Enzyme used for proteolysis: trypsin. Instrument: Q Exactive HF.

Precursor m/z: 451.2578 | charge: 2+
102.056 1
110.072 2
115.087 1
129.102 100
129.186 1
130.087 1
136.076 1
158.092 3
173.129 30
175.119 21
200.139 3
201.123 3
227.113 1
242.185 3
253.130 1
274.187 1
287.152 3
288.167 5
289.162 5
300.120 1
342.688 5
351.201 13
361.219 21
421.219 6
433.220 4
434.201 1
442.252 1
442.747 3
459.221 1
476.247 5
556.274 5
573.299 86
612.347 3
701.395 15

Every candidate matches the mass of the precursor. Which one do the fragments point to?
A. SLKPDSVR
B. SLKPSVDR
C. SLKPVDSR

Choice A (SLKPDSVR).

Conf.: secure, 99%
Peaks accounted for: y5 at 573.299, a2 at 173.129, y3 at 361.219, y1 at 175.119, y6 at 701.395, y6 2+ at 351.201, y6-NH3 2+ at 342.688, y5-NH3 at 556.274, y4 at 476.247, b2 at 201.123, y1-NH3 at 158.092, y5 2+ at 287.152, precursor-NH3 2+ at 442.747, LK internal at 242.185, y4-NH3 at 459.221, precursor-H2O 2+ at 442.252, PDS internal at 300.120, y2 at 274.187